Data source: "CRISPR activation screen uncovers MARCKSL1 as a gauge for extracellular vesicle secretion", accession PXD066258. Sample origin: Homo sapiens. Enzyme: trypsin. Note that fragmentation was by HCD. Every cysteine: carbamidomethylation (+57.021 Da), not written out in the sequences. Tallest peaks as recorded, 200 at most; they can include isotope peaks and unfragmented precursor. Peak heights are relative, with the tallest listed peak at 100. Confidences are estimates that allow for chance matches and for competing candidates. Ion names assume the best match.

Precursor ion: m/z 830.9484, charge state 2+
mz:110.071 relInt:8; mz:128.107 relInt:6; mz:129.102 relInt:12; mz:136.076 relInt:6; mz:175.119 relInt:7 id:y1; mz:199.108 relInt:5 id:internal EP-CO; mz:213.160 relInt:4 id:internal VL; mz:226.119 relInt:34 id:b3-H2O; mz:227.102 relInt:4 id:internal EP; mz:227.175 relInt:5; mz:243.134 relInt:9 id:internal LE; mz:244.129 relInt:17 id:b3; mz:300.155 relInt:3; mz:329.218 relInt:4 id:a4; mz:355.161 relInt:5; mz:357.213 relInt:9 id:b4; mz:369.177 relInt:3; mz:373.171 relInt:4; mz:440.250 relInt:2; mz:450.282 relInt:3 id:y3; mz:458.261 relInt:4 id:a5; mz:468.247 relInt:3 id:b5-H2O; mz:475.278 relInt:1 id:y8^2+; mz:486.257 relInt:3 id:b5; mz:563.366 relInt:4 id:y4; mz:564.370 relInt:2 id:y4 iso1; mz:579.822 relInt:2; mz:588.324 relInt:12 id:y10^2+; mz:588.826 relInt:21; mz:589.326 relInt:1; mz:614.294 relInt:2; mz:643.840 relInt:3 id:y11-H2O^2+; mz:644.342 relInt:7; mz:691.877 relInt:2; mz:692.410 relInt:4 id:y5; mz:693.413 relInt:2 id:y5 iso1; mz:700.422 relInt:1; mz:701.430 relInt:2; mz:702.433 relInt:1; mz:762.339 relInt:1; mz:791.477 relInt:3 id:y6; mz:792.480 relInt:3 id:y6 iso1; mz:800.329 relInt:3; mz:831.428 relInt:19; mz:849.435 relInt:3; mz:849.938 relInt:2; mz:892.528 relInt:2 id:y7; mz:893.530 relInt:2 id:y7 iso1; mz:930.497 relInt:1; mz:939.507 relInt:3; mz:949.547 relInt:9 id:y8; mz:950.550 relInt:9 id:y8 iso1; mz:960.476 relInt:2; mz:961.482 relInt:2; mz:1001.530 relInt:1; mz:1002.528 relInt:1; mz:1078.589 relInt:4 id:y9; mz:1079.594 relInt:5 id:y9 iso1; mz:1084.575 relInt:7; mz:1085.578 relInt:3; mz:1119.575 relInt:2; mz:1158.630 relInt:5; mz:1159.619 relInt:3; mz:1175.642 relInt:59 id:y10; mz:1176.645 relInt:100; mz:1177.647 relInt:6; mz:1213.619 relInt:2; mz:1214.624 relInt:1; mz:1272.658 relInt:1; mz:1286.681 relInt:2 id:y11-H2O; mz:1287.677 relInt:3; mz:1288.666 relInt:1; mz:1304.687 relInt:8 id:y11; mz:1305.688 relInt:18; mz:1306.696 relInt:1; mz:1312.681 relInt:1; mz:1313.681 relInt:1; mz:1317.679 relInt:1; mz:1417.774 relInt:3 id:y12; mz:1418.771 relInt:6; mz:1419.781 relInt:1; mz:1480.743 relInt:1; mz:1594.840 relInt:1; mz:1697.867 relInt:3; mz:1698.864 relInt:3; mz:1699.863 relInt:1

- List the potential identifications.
  GSVLEPEGTVEIKFR
Posterior probability: 0.99
Lower-ranked matches: none

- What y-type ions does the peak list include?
  y1, y3, y4, y5, y6, y7, y8, y9, y10, y11 and y12.

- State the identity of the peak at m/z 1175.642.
  m/z 1175.642 is identified as y10, representing the last 10 residues (PEGTVEIKFR), charge 1+.